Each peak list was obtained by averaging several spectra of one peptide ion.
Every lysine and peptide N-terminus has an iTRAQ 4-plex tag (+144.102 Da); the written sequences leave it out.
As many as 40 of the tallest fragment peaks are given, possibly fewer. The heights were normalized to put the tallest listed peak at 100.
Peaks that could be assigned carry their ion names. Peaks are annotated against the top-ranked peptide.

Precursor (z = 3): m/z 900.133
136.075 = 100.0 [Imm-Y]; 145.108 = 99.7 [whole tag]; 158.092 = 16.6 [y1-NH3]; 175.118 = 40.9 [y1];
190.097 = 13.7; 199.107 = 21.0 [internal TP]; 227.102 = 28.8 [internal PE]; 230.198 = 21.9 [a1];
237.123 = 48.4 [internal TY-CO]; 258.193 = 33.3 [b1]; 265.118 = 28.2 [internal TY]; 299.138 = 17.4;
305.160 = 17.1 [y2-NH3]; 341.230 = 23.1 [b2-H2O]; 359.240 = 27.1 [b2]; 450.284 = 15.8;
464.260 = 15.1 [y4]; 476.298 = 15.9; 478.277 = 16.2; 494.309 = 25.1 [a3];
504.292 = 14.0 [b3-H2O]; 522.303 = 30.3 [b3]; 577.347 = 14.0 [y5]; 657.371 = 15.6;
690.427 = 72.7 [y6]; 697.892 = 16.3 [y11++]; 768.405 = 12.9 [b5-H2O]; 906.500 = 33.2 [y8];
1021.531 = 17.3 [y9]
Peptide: LTYYTPEYETKDTDILAAFR [near certain]
Mods: only the fixed ones; Formula: C119[13C]6H188N26[15N]2O38; Cleavages seen: 10 of 19; Protein match: Ribulose bisphosphate carboxylase large chain (rbcL, O03042); Residues whose order the peaks leave open: Y4-E9, T10-K11, T13-D14, A17-F19

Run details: Organism: Arabidopsis thaliana. Fragment ions were generated by HCD.